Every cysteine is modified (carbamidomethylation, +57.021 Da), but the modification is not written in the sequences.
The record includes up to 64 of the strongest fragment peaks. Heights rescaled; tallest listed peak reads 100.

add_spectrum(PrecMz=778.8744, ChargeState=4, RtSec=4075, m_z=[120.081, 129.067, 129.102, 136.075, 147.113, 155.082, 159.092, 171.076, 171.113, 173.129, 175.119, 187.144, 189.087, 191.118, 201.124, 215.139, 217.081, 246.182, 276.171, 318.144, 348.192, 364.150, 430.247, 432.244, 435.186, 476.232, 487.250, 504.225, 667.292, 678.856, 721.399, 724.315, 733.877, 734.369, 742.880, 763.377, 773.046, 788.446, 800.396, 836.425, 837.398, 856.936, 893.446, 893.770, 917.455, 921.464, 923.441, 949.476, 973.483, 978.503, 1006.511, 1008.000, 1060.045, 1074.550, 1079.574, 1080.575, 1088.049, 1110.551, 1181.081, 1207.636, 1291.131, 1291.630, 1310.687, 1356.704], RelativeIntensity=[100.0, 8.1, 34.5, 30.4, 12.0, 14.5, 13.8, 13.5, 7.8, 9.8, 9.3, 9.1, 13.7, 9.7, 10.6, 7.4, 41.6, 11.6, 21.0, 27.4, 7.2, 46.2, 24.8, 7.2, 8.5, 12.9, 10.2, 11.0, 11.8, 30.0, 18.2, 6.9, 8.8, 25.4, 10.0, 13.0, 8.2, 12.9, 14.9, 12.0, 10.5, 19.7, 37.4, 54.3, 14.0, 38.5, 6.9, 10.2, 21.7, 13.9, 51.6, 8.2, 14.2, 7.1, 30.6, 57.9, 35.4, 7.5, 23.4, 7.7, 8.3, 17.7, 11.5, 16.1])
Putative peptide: TDFAPGYWYGIELDQPTGKHDGSVFGVR
ID confidence: 0.99
Chemical formula: C143H202N36O43; Monoisotopic mass: 3111.4726 Da; Explained intensity: 60%; Bonds covered: 16 of 27; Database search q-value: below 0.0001; Precursor neutral mass: 3111.468 Da
Peak annotations: 120.081 = F immonium | 136.075 = Y immonium | 155.082 = int. PG | 159.092 = W immonium | 171.113 = int. GI | 175.119 = y1 | 189.087 = a2 | 217.081 = b2 | 318.144 = int. PGY | 364.150 = b3 | 435.186 = b4 | 487.250 = y9²⁺ | 504.225 = int. PGYW | 667.292 = int. PGYWY | 678.856 = y13²⁺ | 721.399 = y7 | 733.877 = y14-H2O²⁺ | 734.369 = y14-NH3²⁺ | 742.880 = y14²⁺ | 800.396 = y15²⁺ | 836.425 = y8 | 856.936 = y16²⁺ | 893.446 = y24³⁺ | 921.464 = y17²⁺ | 973.483 = y9 | 1006.511 = y19²⁺ | 1088.049 = y20²⁺ | 1181.081 = y21²⁺ | 1291.131 = y23²⁺ | 1291.630 = y23²⁺ isotope | 1356.704 = y13

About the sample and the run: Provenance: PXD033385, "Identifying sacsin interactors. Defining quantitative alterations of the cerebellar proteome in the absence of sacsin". Organisms in this study: Homo sapiens and Mus musculus. Conditions of this sample: strain: C57BL/6; material: cerebellum; genotype: wild type; extract: whole tissue lysate (8 M urea); method: Orbitrap Exploris 480. The proteins were cleaved with trypsin. Ion dissociation was performed by HCD.